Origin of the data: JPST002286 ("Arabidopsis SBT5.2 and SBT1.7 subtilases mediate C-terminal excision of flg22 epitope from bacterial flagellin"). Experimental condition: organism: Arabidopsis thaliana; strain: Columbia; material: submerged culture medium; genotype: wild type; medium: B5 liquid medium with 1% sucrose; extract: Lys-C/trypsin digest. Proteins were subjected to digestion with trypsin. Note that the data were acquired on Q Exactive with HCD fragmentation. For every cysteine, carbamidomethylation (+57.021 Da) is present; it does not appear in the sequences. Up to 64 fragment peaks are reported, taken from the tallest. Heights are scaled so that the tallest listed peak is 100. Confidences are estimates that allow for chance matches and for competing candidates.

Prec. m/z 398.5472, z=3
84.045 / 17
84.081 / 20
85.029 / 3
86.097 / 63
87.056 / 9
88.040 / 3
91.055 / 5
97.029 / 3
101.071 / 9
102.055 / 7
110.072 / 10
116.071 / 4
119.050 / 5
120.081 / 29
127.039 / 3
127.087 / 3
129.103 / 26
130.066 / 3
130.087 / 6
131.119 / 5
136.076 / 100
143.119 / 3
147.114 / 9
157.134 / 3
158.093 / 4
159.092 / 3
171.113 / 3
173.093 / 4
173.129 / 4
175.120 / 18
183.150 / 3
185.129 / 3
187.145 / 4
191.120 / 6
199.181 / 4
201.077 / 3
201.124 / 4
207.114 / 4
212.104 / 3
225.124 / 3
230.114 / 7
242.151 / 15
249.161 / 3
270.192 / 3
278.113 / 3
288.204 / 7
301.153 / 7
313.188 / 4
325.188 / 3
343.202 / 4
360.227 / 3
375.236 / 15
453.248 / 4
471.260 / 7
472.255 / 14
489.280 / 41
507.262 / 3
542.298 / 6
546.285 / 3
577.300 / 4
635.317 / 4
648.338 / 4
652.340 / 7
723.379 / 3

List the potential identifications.
LQTQAYNSLR
Confidence in the match: 99%

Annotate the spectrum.
* 84.045 = imm Q-NH3
* 86.097 = imm L/I
* 87.056 = imm N
* 101.071 = imm Q
* 136.076 = imm Y
* 158.093 = y(1)-NH3
* 173.129 = internal SL-CO
* 175.120 = y(1)
* 201.124 = internal SL
* 212.104 = internal QT-H2O
* 225.124 = b(2)-NH3
* 230.114 = internal QT
* 242.151 = b(2)
* 270.192 = y(2)-H2O
* 278.113 = internal YN
* 288.204 = y(2)
* 301.153 = internal TQA
* 325.188 = b(3)-H2O
* 343.202 = b(3)
* 375.236 = y(3)
* 453.248 = b(4)-H2O
* 471.260 = b(4)
* 472.255 = y(4)-NH3
* 489.280 = y(4)
* 542.298 = b(5)
* 635.317 = y(5)-NH3
* 652.340 = y(5)
* 723.379 = y(6)

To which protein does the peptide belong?
Protein ASPARTIC PROTEASE IN GUARD CELL 1 (ASPG1, Q9LS40, Arabidopsis thaliana), residues 387 to 396; it is shared, with other genes numbering 2.

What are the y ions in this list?
y1, y2, y3, y4, y5 and y6.